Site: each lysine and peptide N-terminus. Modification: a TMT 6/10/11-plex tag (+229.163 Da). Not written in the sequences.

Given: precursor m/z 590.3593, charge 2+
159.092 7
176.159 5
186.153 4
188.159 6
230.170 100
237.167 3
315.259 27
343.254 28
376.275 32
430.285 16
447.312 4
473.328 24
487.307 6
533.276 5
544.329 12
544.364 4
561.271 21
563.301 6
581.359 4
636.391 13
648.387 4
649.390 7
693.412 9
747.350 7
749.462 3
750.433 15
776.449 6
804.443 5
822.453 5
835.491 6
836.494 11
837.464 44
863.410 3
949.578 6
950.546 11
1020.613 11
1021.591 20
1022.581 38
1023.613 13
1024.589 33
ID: ISGGPYK
Estimated probability: 98%
Alternatives: none in contention
Modifications: only the fixed ones
Molecular formula: C49[13C]8H92N10[15N]2O14
Monoisotopic mass: 1178.7065 Da
Mass error: -2.1 ppm
Bond coverage: 5 of 6
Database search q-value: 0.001
Neutral mass: 1178.704 Da
Explained peaks: cleaved tag (230.170); y6 (837.464); y1 (376.275); b1 (343.254); a1 (315.259); b2 (430.285); y5 (750.433); y3 (636.391); b4 (544.329); y4 (693.412); b3 (487.307); a6 (776.449); b6 (804.443); p-H2O^2 (581.359)

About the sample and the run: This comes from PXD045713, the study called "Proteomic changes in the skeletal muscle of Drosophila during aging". The specimen is from Drosophila melanogaster. Digested with trypsin. Spectra from Orbitrap Fusion, fragmentation method HCD.